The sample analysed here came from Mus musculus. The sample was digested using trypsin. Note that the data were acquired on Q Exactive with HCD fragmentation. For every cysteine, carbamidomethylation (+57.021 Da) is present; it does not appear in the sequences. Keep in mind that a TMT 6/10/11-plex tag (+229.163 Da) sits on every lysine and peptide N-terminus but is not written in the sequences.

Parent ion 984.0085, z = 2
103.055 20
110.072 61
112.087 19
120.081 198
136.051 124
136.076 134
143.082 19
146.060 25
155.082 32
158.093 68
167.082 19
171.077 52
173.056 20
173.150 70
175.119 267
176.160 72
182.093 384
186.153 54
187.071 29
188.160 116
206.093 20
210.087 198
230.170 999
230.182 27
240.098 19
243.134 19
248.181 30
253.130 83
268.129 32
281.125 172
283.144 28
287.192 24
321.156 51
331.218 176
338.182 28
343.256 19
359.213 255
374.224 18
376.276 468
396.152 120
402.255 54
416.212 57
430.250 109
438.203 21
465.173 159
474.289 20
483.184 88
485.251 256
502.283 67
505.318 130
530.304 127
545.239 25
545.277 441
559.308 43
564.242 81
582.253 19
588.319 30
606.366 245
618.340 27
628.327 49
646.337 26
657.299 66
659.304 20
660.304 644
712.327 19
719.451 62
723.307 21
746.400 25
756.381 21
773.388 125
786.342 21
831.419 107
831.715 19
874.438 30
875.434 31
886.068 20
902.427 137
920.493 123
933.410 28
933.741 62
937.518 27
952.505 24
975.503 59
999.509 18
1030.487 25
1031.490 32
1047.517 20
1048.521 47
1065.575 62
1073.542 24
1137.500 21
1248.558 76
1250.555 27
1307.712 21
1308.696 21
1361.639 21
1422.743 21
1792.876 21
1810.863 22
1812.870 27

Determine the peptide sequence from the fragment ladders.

The precursor m/z of 984.0085 at charge 2+ translates to a neutral mass of 1966.002 Da.

y-ion series, C-terminus onward, starting at 19.018 (water plus a proton):
y1 376.276: +357.258 = K(+229.16)
y2 505.318: +129.042 = E
y3 606.366: +101.048 = T
y4 719.451: +113.085 = L/I
y ion 937.518: +218.067 = a gap that could be A + M(+15.99), or M + S
y ion 1065.575: +128.057 = Q
y ion 1307.712: +242.137 = a gap that could be E + L/I
y ion 1422.743: +115.031 = D
What remains between the final y ion and the whole peptide (MH+)? 544.27 = a gap that could be E + W, after taking off the terminal +229.16

In the b series, reading runs from the N-terminus and begins at a proton (1.007):
b1 359.213: +358.206 = E with the terminal +229.16
b2 430.250: +71.037 = A
b3 545.277: +115.027 = D
b4 660.304: +115.027 = D
b5 773.388: +113.084 = L/I
b6 902.427: +129.039 = E
b7 1030.487: +128.060 = Q
b ion 1248.558: +218.071 = a gap that could be A + M(+15.99), or M + S
b ion 1361.639: +113.081 = L/I
Mass difference, last b ion to MH+ minus H2O: 587.36 = a stretch of undetermined residues

Sequence with mass gaps: EADDLEQ<218.071>LTEK. Any L could be I.

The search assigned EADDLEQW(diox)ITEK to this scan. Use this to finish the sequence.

218.071 = W(diox) (calculated 218.069)
Its calculated mass is 1965.994 Da, and the precursor gives 1966.002.

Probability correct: 90%
Peak assignments:
ion	m/z
whole tag	230.170
a1	331.218
b1	359.213
y1	376.276
a2	402.255
b2	430.250
y2	505.318
b3	545.277
y3	606.366
b4	660.304
y4	719.451
b5	773.388
a6	874.438
a6 13C	875.434
b6	902.427
y5-17	920.493
y5	937.518
b7	1030.487
b7 13C	1031.490
y6	1065.575
b8	1248.558
y8	1307.712
b9	1361.639
y9	1422.743